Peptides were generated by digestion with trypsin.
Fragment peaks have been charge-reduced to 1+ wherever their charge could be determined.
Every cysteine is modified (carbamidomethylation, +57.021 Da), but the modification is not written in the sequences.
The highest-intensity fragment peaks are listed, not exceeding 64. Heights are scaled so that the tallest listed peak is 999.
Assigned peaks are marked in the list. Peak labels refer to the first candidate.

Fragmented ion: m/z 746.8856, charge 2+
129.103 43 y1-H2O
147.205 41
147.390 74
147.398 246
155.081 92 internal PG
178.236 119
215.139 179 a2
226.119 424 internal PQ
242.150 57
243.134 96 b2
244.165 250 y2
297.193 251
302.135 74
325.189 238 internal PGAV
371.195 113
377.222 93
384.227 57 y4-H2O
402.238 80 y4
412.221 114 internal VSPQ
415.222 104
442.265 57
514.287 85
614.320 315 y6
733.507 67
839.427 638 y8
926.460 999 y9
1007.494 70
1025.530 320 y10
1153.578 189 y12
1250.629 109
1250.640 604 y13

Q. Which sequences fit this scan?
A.
1. LEPGAVSPQPDGTPK - 0.99

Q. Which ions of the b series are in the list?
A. b2.

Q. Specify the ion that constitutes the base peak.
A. The m/z 926.460 peak is y9, meaning the last 9 residues (SPQPDGTPK), charge 1+.

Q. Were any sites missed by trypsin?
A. None.

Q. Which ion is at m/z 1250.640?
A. The m/z 1250.640 peak is y13, meaning the last 13 residues (PGAVSPQPDGTPK), charge 1+.